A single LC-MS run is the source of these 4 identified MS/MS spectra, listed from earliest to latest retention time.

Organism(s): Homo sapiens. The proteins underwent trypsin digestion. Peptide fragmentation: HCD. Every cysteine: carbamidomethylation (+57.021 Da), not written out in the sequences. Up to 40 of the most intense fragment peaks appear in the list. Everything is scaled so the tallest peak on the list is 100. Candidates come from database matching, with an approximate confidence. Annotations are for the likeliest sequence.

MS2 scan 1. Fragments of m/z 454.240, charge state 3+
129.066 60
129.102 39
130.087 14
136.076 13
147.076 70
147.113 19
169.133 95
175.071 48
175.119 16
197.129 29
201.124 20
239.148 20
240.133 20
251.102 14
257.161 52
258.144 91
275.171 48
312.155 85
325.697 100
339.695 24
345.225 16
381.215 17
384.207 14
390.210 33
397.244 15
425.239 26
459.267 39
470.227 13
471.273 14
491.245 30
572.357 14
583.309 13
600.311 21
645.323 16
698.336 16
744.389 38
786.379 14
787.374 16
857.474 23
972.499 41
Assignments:
ion	m/z
y1-H2O	129.102
y1-NH3	130.087
a2	147.076
y1	147.113
b2	175.071
y2-H2O	257.161
y2-NH3	258.144
y2	275.171
PVD internal	312.155
PVDL internal	425.239
y4	491.245
y6-H2O	645.323
y7-H2O	744.389
y8-H2O	857.474
y9-H2O	972.499
Leading candidate: SSPVDLVTATDQK
Estimated probability: 90%
Probable second peptide in the scan: RQSVEADINGLR, 3+, precursor 453.24. Ions: y1 175.119, y3 345.225, y4 459.267, b5 600.311, b7 786.379

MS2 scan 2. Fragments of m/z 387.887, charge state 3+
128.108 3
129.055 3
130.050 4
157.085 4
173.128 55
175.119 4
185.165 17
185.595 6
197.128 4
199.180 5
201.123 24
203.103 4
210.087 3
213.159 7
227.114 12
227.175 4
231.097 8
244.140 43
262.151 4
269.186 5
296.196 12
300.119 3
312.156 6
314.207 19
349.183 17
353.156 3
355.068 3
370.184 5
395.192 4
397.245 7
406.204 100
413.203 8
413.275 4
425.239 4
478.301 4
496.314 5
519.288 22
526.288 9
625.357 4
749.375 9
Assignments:
ion	m/z
a2	173.128
y1	175.119
LV-CO internal	185.165
LL-CO internal	199.180
b2	201.123
TE-CO internal	203.103
LV internal	213.159
LL internal	227.175
TE internal	231.097
y2-H2O	244.140
y2	262.151
b3-H2O	296.196
b3	314.207
y3	349.183
y4	406.204
b4	413.275
b5-H2O	496.314
y5	519.288
b6-H2O	625.357
y7	749.375
Leading candidate: SLLVTELGSSR
Estimated probability: 99%

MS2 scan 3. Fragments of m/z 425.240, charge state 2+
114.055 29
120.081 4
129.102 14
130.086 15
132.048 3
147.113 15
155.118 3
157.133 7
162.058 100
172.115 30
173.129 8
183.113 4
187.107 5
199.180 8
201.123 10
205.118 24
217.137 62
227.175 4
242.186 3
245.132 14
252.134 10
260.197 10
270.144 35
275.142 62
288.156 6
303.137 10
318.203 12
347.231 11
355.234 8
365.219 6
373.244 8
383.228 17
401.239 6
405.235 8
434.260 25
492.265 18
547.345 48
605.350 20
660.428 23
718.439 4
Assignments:
ion	m/z
y1-H2O	129.102
y1-NH3	130.086
y1	147.113
a1	162.058
IS-CO internal	173.129
IS-H2O internal	183.113
LI-CO internal	199.180
IS internal	201.123
LI internal	227.175
y2-H2O	242.186
y2	260.197
ISS-H2O internal	270.144
a2	275.142
ISS internal	288.156
b2	303.137
y3	347.231
LISS internal	401.239
y4	434.260
y5	547.345
y6	660.428
Leading candidate: [Acetyl]-M[Oxidation]LISSIK
Estimated probability: 99%

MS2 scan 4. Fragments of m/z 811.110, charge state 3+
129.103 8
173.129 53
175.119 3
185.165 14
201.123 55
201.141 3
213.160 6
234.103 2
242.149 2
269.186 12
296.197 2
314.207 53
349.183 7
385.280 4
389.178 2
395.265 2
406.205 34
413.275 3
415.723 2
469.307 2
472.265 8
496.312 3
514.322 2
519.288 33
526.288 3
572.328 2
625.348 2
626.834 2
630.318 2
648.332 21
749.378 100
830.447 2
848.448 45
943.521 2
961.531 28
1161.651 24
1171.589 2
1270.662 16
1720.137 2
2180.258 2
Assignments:
ion	m/z
SL-CO internal	173.129
y1	175.119
LV-CO internal	185.165
SL internal	201.123
LV internal	213.160
b2	242.149
SLL-H2O internal	296.197
SLL internal	314.207
y3	349.183
y4-NH3	389.178
y4	406.205
SLLV internal	413.275
y8-H2O^2+	415.723
y9-H2O^2+	472.265
y5	519.288
b11-H2O^2+	626.834
y6-H2O	630.318
y6	648.332
y7	749.378
y8	848.448
y9-H2O	943.521
y9	961.531
y11	1161.651
b11	1270.662
Leading candidate: LQVSQQEDITKSLLVTELGSSR
Estimated probability: 90%